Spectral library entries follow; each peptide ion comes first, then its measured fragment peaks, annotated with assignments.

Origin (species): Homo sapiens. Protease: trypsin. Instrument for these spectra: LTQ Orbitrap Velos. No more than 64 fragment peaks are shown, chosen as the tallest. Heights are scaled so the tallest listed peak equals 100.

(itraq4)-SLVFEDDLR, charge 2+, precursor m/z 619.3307
110.071 3
112.087 3 imm(R-NH3)
120.081 14 imm(F)
136.076 3
145.108 33 whole tag
149.024 19
154.047 3
156.114 6
157.109 2 y1-H2O
158.092 11 y1-NH3
167.034 5
173.129 3
175.119 41 y1
185.166 3 int. LV-CO
188.152 3
201.124 10
204.146 10 a1
213.160 3 int. LV
214.130 3
216.146 3
216.182 5
228.184 3
229.155 2
232.141 27 b1
244.178 12
246.157 3
249.123 4 int. FE-CO
253.167 3
271.177 12 y2-NH3
277.118 5 int. FE
279.160 18
285.168 3
288.204 100 y2
291.216 32
299.188 7
312.192 3
317.231 7 a2
327.216 8 b2-H2O
342.094 2
345.227 22 b2
357.264 5
368.207 3
378.248 6
382.221 19
386.214 2
388.268 11
390.734 41
392.144 3 int. FED
398.288 3
403.230 8 y3
404.298 4
416.299 10 a3
426.285 4 b3-H2O
444.295 14 b3
454.283 2
491.330 3
507.172 4 int. FEDD
523.299 3
580.322 10
591.361 2 b4
679.397 2
766.422 6
794.371 6 y6
893.430 3 y7
Estimated confidence: very strong